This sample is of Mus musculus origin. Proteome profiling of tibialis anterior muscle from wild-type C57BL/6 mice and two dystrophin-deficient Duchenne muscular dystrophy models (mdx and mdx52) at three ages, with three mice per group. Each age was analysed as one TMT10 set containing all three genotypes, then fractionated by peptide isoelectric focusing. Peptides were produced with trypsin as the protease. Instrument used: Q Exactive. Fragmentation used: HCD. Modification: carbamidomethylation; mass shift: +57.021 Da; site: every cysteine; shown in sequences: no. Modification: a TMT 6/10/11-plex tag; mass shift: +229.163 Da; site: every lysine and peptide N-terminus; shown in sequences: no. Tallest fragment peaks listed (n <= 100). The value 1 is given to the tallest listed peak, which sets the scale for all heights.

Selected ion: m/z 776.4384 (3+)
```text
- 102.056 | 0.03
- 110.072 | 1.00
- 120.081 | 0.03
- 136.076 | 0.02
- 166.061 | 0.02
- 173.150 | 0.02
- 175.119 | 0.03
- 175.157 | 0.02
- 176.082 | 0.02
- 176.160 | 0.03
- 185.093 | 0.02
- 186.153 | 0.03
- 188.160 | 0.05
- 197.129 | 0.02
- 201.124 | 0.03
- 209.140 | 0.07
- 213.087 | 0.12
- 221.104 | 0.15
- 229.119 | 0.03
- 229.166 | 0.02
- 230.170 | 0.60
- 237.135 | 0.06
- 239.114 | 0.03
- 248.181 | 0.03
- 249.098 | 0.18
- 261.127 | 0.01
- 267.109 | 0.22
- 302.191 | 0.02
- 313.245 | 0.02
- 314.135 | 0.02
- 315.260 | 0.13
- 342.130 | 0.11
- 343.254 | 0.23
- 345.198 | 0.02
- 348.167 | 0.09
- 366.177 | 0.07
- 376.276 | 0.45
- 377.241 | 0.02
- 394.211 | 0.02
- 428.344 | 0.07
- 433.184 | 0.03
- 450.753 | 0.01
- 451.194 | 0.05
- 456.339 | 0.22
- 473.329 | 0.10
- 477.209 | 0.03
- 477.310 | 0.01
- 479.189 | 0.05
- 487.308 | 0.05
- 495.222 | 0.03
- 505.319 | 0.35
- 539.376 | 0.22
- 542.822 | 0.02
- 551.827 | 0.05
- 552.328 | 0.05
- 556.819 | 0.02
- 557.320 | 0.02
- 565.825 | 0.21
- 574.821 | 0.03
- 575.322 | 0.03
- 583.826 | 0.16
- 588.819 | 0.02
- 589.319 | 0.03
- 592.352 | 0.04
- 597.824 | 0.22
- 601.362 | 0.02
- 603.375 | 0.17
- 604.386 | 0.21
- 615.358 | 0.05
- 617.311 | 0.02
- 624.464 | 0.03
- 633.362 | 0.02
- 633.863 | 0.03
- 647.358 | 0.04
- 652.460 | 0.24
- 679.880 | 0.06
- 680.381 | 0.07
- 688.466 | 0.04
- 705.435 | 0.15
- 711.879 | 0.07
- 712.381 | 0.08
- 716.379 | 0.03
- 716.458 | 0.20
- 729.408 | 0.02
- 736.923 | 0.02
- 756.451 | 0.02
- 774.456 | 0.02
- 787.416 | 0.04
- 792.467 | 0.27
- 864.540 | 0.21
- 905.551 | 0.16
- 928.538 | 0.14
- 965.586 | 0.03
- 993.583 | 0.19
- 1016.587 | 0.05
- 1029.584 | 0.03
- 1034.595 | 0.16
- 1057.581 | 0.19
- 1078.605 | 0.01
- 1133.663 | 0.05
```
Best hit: IIM[+15.9949]LPDEHVELSTVEK
How sure: secure, 99%
Intensity explained: 79%
Cleavages seen: 14 of 15
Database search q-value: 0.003
Observed mass: 2326.293 Da
Residues whose order the peaks leave open: P5-D6
Peak labels:
- immonium H, 110.07
- whole tag, 230.17
- y1, 376.28
- y2, 505.32
- y5, 792.47
- b4-CH4SO, 652.46
- b1, 343.25
- b8++, 597.82
- EH internal, 267.11
- b3-CH4SO, 539.38
- b2, 456.34
- y3, 604.39
- b6-CH4SO, 864.54
- b4, 716.46
- b7, 1057.58
- b7-CH4SO, 993.58
- EH-H2O internal, 249.10
- b3, 603.38
- y6, 905.55
- y7, 1034.60
- y4, 705.44
- b6, 928.54
- a1, 315.26
- PD internal, 213.09
- PDE internal, 342.13
- EHV-H2O internal, 348.17
- b10++ isotope, 712.38
- a2, 428.34
- HV-CO internal, 209.14
- EHV internal, 366.18
- b10++, 711.88
- HV internal, 237.14
- y8, 1133.66
- PDEH internal, 479.19
- y2-H2O, 487.31
- y7-H2O, 1016.59
- b9++, 647.36
- a4, 688.47
- VE internal, 229.12
- b8-H2O++ isotope, 589.32
- LS internal, 201.12
- immonium E, 102.06
- EHVE internal, 495.22
- a7, 1029.58
- EH-CO internal, 239.11
- b8-H2O++, 588.82
- PD-CO internal, 185.09
- y5-H2O, 774.46
- IM[+15.9949] internal, 261.13